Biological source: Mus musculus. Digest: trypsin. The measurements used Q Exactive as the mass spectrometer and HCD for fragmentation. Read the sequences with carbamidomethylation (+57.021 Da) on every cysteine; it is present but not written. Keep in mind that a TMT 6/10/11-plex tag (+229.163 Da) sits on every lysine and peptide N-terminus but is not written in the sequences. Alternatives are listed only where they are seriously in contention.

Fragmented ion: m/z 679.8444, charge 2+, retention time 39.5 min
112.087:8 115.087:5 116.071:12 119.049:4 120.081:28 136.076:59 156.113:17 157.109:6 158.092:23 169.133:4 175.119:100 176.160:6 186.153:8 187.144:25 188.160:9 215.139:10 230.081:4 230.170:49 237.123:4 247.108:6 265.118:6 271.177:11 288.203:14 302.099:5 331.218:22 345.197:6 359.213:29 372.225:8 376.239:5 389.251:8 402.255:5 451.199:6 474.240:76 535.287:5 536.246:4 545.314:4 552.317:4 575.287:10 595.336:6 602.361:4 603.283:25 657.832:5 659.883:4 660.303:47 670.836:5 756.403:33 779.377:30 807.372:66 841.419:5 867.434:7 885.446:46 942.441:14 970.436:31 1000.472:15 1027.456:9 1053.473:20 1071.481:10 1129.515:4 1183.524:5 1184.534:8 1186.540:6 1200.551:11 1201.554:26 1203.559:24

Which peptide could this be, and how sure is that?
EDEGFYTIR (high)

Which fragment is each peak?
| m/z | ion |
|---|---|
| 112.087 | imm R-NH3 |
| 120.081 | imm F |
| 136.076 | imm Y |
| 157.109 | y1-H2O+ |
| 158.092 | y1-NH3+ |
| 175.119 | y1+ |
| 187.144 | internal TI-CO |
| 215.139 | internal TI |
| 230.170 | tag ion |
| 237.123 | internal YT-CO |
| 247.108 | internal YT-H2O |
| 265.118 | internal YT |
| 271.177 | y2-NH3+ |
| 288.203 | y2+ |
| 302.099 | internal DEG |
| 331.218 | a1+ |
| 359.213 | b1+ |
| 372.225 | y3-NH3+ |
| 389.251 | y3+ |
| 474.240 | b2+ |
| 535.287 | y4-NH3+ |
| 552.317 | y4+ |
| 575.287 | a3+ |
| 603.283 | b3+ |
| 660.303 | b4+ |
| 670.836 | prec-H2O++ |
| 756.403 | y6+ |
| 779.377 | a5+ |
| 807.372 | b5+ |
| 867.434 | y7-H2O+ |
| 885.446 | y7+ |
| 942.441 | a6+ |
| 970.436 | b6+ |
| 1000.472 | y8+ |
| 1053.473 | b7-H2O+ |
| 1071.481 | b7+ |

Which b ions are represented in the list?
b1, b2, b3, b4, b5, b6 and b7.

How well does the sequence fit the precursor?
Using the theoretical m/z of 679.8431, one obtains an error of +1.9 ppm.

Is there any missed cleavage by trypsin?
Missed cleavages: none.